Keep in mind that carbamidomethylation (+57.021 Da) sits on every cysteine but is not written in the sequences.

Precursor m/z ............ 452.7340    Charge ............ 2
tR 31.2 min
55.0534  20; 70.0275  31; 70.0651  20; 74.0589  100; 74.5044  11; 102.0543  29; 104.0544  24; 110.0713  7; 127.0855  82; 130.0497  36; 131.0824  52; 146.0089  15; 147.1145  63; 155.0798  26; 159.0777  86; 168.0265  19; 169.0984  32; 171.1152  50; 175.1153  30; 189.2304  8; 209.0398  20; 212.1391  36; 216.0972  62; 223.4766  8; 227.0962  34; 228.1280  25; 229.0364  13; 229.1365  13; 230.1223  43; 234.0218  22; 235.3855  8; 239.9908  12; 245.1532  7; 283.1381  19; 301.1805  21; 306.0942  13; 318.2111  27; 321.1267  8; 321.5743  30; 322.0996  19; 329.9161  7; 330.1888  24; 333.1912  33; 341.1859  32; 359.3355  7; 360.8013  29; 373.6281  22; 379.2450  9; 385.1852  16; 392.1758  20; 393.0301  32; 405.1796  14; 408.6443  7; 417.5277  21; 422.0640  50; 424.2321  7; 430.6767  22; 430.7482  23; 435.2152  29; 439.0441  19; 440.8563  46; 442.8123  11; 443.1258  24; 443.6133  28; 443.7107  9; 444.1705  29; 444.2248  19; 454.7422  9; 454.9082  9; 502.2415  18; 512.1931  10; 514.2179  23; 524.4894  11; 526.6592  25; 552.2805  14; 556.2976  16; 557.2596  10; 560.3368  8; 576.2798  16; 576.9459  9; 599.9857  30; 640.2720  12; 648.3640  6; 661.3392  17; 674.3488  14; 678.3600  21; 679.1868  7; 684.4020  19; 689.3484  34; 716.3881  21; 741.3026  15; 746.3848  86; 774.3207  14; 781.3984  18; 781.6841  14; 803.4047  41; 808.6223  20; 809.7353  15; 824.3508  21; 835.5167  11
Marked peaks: {"y1 +K": 147.1145, "y2 +W": 333.1912, "y4 +NE": 576.2798, "y5 +I": 689.3484, "y6 +G": 746.3848, "y7 +G": 803.4047, "b2 +TG": 159.0777, "b3 +G": 216.0972, "a1": 74.0589, "a2": 131.0824, "precursor-NH3^2": 444.2248, "imm(E)": 102.0543}
Peptide call: TGGINEWK (0.90)
Mods: none; Error: +9.3 ppm; Share of listed intensity explained: 26%; Backbone bonds with an ion: 6 of 7; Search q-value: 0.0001; Protein: 2-methylcitrate dehydratase (prpD, I3R9U2); Location: 192-199; Species: Haloferax mediterranei; Observed mass: 903.453 Da

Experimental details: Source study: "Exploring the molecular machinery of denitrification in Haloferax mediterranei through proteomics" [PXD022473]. Sample species: Haloferax mediterranei ATCC 33500. Sample conditions: strain: R-4 (ATCC 33500); material: membrane fraction (detergent micelles); genotype: wild type; treatment: anaerobic with 50 mM nitrate (denitrifying); time: 6 days anaerobic incubation; medium: 20% salt water with 0.5% yeast extract; extract: Triton X-100 solubilised membrane proteins; method: reversed-phase peptide LC, positive ESI QTOF, Auto MS/MS. Protease for the digest: trypsin. These are CID spectra.